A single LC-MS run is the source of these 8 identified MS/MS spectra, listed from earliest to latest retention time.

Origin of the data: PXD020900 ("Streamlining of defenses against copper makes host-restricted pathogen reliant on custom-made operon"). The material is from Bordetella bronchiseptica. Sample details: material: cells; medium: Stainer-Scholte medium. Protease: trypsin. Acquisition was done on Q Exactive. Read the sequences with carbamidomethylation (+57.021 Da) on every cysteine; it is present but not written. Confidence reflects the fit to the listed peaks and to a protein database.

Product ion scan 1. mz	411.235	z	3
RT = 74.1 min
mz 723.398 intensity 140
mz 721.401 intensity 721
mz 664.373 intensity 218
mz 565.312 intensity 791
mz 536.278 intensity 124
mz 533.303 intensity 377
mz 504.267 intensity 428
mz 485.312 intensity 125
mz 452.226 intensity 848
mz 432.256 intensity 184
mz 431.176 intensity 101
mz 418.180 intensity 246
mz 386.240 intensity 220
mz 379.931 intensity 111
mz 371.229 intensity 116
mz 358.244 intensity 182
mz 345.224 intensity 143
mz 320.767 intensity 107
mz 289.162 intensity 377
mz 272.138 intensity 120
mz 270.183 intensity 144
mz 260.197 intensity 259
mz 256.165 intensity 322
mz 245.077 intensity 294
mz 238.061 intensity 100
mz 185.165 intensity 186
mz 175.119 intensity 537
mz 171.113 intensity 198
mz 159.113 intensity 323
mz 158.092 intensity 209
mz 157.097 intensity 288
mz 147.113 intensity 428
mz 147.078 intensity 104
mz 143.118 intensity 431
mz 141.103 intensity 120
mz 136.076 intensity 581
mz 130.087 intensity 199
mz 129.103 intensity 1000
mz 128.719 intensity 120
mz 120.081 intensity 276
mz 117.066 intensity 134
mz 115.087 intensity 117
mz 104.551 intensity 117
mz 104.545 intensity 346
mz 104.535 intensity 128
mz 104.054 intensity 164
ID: KISGVGSVDEIK, 90%
Explained peaks: 129.103: y(1)-H2O | 130.087: y(1)-NH3 | 147.113: y(1) | 260.197: y(2) | 358.244: a(4) | 371.229: y(3)-H2O | 386.240: b(4) | 485.312: b(5) | 504.267: y(4)

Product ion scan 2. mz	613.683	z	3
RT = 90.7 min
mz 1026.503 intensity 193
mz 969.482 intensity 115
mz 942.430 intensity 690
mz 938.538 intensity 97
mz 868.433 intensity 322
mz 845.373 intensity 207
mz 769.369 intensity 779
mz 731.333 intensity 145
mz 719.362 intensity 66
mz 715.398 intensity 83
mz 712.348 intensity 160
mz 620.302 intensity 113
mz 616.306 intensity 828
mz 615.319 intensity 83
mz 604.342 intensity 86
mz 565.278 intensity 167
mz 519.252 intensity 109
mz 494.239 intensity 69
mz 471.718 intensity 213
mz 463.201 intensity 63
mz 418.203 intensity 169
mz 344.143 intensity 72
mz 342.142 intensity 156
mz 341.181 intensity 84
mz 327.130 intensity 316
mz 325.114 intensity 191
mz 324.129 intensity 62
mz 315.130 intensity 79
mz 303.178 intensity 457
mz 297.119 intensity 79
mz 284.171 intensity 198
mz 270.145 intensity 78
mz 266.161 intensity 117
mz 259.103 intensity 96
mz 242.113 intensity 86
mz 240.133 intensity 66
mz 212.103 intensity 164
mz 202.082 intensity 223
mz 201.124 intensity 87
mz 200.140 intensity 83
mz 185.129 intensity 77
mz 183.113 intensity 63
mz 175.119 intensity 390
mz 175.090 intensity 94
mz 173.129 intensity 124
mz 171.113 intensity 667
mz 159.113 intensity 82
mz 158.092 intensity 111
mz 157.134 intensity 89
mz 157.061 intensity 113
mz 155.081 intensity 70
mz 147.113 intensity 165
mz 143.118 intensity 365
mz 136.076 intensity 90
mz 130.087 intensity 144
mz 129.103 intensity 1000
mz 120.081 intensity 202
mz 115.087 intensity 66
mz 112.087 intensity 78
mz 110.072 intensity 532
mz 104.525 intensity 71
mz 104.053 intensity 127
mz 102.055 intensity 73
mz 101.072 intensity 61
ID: KATSVIDSVADKNIIHK, 90%
Explained peaks: 110.072: H immonium | 129.103: y(1)-H2O | 130.087: y(1)-NH3 | 147.113: y(1) | 183.113: b(2)-NH3 | 200.140: b(2) | 266.161: y(2)-H2O | 284.171: y(2) | 715.398: b(7) | 938.538: y(8)

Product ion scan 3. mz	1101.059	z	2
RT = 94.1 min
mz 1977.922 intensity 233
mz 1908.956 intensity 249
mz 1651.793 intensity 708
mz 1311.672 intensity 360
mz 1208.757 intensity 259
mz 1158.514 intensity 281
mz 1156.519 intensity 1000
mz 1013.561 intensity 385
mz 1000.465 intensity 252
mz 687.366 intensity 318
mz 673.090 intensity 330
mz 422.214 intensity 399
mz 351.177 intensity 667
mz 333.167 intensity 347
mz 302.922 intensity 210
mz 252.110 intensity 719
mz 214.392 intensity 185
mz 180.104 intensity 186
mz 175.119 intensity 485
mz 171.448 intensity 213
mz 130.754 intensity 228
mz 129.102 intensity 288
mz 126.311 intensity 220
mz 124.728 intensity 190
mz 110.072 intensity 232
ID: HNVAKPQDFVNKEETFAAR, 90%
Explained peaks: 110.072: H immonium | 175.119: y(1) | 252.110: b(2) | 333.167: b(3)-H2O | 351.177: b(3) | 422.214: b(4) | 1311.672: y(11) | 1651.793: y(14)

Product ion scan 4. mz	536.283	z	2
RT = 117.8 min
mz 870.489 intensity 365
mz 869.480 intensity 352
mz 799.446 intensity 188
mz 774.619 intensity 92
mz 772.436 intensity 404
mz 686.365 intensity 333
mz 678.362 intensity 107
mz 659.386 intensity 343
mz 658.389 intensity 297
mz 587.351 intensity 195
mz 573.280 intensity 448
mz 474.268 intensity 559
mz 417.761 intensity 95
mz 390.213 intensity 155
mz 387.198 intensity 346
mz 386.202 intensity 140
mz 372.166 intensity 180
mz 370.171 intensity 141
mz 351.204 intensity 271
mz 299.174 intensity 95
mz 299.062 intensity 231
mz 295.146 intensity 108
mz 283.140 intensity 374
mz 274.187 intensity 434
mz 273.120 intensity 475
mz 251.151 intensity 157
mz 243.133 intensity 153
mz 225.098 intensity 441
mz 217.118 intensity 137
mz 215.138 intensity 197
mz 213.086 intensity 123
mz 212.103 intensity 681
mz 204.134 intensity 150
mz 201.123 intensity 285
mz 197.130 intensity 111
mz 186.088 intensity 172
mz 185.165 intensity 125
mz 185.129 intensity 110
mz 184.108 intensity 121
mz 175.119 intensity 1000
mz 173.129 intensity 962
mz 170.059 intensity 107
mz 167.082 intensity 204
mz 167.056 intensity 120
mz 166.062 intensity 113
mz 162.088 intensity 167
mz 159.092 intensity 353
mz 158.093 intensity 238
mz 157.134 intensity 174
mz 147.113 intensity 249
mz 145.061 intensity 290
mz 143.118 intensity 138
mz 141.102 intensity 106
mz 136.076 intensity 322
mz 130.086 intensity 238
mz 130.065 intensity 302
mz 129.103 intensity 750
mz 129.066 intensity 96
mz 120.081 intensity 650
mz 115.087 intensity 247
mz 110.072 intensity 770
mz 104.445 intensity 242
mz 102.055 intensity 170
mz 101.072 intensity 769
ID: SGQIIWPDR, 99%
Explained peaks: 101.072: Q immonium | 145.061: b(2) | 158.093: y(1)-NH3 | 159.092: W immonium | 175.119: y(1) | 273.120: b(3) | 299.174: int GQI | 370.171: y(3)-NH3 | 386.202: b(4) | 387.198: y(3) | 573.280: y(4) | 686.365: y(5) | 799.446: y(6)
Likely also present: SLPNAIAEVR (2+, m/z 535.30): 201.123: b(2) | 274.187: y(2) | 474.268: y(4) | 587.351: y(5) | 658.389: y(6) | 772.436: y(7) | 869.480: y(8)

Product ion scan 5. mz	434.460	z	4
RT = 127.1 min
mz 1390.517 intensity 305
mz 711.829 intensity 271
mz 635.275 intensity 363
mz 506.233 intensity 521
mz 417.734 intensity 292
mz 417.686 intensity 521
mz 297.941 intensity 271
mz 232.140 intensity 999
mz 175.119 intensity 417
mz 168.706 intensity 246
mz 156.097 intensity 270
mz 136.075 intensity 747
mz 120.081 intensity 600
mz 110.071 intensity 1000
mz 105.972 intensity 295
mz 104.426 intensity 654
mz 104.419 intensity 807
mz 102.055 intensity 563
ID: DRAYEAVDAIHFDGR, 90%
Explained peaks: 102.055: E immonium | 110.071: H immonium | 120.081: F immonium | 136.075: Y immonium | 175.119: y(1) | 232.140: y(2) | 506.233: b(4) | 635.275: b(5)

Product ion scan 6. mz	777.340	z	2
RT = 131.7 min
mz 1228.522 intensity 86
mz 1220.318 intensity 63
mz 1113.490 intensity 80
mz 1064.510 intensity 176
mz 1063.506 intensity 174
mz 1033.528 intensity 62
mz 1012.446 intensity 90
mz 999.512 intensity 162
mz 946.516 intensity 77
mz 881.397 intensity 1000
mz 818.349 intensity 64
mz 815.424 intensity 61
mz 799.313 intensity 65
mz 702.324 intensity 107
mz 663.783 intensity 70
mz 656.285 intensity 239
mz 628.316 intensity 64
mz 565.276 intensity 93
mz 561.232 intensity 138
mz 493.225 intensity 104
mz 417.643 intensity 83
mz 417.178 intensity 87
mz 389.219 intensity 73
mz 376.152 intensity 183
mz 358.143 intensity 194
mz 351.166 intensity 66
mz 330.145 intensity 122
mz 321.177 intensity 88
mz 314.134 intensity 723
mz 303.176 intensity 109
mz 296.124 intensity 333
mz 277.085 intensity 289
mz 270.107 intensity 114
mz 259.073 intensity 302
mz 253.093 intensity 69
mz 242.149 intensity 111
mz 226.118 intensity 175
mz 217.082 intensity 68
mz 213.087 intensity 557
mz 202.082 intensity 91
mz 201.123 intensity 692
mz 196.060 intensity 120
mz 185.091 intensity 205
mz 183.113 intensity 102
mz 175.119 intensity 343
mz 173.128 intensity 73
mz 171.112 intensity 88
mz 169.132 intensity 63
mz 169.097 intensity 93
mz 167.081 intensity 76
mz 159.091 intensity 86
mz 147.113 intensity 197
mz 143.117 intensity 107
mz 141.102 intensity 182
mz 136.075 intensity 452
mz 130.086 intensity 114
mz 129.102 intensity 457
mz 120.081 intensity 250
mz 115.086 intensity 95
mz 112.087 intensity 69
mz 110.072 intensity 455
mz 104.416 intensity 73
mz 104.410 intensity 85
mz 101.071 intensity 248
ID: DLPDTMPQYGDSSK, 98%
Explained peaks: 101.071: Q immonium | 129.102: y(1)-H2O | 130.086: y(1)-NH3 | 136.075: Y immonium | 147.113: y(1) | 201.123: a(2) | 296.124: int PDT-H2O | 314.134: int PDT | 321.177: y(3) | 330.145: int TMP | 493.225: y(5) | 561.232: int PQYGD | 656.285: y(6) | 881.397: y(8) | 1012.446: y(9) | 1113.490: y(10) | 1228.522: y(11)

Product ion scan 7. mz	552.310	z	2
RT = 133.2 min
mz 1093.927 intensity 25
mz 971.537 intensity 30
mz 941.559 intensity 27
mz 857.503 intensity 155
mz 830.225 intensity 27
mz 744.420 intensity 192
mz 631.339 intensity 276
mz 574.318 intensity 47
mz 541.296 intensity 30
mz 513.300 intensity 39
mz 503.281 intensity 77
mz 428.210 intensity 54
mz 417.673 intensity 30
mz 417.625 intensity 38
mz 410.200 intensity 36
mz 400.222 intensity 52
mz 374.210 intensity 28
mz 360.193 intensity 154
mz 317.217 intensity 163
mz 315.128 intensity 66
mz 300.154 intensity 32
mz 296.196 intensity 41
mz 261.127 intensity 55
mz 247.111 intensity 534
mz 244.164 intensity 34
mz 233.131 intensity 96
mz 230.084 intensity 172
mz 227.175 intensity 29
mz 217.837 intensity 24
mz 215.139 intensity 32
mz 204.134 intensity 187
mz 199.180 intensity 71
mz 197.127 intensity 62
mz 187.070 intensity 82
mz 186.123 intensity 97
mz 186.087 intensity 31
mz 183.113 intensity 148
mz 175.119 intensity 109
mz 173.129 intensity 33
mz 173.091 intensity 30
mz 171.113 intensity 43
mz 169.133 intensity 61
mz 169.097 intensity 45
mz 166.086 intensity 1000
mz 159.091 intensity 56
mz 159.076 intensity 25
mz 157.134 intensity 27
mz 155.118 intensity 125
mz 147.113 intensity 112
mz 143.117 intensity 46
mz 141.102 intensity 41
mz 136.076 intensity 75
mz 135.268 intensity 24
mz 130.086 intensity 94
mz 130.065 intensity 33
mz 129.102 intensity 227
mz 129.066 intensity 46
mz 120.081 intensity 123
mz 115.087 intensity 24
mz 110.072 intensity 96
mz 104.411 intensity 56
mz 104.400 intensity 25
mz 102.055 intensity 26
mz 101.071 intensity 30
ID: VM(+15.99)LLGAGELGK, 99%
Explained peaks: 102.055: E immonium | 129.102: y(1)-H2O | 130.086: y(1)-NH3 | 147.113: y(1) | 183.113: b(2)-CH4SO | 186.087: int GAG | 186.123: y(2)-H2O | 204.134: y(2) | 247.111: b(2) | 296.196: b(3)-CH4SO | 300.154: int GEL | 315.128: int GAGE | 317.217: y(3) | 360.193: b(3) | 374.210: int M(+15.99)LL | 503.281: y(5) | 574.318: y(6) | 631.339: y(7) | 744.420: y(8) | 857.503: y(9)

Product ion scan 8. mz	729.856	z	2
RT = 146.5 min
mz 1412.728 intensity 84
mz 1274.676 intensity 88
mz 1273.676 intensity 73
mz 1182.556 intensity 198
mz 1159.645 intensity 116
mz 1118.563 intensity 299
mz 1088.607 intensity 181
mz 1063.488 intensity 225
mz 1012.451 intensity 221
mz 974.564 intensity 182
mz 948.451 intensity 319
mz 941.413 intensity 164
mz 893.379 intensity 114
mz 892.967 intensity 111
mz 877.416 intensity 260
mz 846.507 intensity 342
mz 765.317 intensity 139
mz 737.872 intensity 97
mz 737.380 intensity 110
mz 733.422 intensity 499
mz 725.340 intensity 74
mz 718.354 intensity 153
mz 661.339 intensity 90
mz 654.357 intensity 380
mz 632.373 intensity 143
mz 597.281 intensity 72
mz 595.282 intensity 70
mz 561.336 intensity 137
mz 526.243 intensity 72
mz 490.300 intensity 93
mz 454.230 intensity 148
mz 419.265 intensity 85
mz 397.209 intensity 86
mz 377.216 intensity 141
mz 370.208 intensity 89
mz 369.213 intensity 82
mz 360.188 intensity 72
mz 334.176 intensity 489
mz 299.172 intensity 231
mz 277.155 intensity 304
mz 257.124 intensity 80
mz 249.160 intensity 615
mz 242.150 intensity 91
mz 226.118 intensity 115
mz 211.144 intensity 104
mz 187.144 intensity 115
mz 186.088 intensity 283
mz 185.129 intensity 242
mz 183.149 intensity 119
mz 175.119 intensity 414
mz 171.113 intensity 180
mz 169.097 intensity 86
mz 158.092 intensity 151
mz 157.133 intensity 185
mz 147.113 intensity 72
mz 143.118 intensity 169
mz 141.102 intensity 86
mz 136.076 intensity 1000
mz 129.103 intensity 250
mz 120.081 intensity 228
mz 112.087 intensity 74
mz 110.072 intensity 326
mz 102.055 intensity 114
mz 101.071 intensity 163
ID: YLGLASEQAFM(+15.99)GR, 99%
Explained peaks: 101.071: Q immonium | 102.055: E immonium | 112.087: R-NH3 immonium | 120.081: F immonium | 136.076: Y immonium | 158.092: y(1)-NH3 | 175.119: y(1) | 242.150: int GLA | 249.160: a(2) | 277.155: b(2) | 334.176: b(3) | 526.243: y(4) | 597.281: y(5) | 661.339: y(6)-CH4SO | 725.340: y(6) | 877.416: y(8)-CH4SO | 941.413: y(8) | 948.451: y(9)-CH4SO | 1012.451: y(9) | 1118.563: y(11)-CH4SO | 1182.556: y(11)
Likely also present: IANANQLTAALTTR (2+, m/z 729.41): 185.129: b(2) | 299.172: b(3) | 370.208: b(4) | 377.216: y(3) | 490.300: y(4) | 561.336: y(5) | 632.373: y(6) | 733.422: y(7) | 846.507: y(8) | 974.564: y(9) | 1088.607: y(10) | 1159.645: y(11)